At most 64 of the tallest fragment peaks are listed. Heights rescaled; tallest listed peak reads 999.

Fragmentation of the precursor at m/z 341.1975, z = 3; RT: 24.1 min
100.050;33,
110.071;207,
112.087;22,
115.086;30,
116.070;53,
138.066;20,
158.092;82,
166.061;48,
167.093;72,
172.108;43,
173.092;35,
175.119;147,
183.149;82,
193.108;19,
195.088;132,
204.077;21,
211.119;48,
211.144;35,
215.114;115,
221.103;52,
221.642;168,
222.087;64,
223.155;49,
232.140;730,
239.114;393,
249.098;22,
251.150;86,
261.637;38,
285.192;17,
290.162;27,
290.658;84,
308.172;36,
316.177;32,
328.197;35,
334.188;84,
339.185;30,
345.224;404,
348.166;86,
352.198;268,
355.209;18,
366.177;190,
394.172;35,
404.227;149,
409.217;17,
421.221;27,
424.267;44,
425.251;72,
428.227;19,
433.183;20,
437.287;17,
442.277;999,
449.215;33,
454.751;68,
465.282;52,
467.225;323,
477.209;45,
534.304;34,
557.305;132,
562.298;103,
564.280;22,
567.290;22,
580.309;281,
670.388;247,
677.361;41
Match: LTHLDPLGR
Confidence in the match: confident, 99%
Modifications: none
Elemental formula: C45H76N14O13
Mass error: -0.9 ppm
Intensity explained: 84%
Bonds covered: 8 of 8
Protein match: Cyclic pyranopterin monophosphate synthase (moaC, A0A0D8FXC7)
Residues: 6-14
Organism: Ferrimicrobium acidiphilum
Precursor neutral mass: 1020.571 Da
Peak labels:
110.071 H immonium
112.087 R-NH3 immonium
158.092 y1-NH3
175.119 y1
183.149 int(PL-CO)
211.119 int(TH-CO)
211.144 int(PL)
215.114 y2-NH3
221.103 int(TH-H2O)
221.642 y4^2
223.155 int(HL-CO)
232.140 y2
239.114 int(TH)
251.150 int(HL)
290.658 b5^2
328.197 y3-NH3
334.188 b3-H2O
339.185 b6^2
345.224 y3
352.198 b3
366.177 int(HLD)
404.227 y7^2
424.267 y4-H2O
425.251 y4-NH3
437.287 a4
442.277 y4
454.751 y8^2
465.282 b4
467.225 int(THLD)
557.305 y5
562.298 b5-H2O
580.309 b5
670.388 y6
677.361 b6

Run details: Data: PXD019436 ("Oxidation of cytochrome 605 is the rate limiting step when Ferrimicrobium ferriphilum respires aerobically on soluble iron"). The sample analysed here came from Ferrimicrobium acidiphilum DSM 19497. Sample details: strain: DSM 19497; material: cells. The sample was digested using trypsin. The instrument was Orbitrap Fusion, and the fragmentation method was HCD.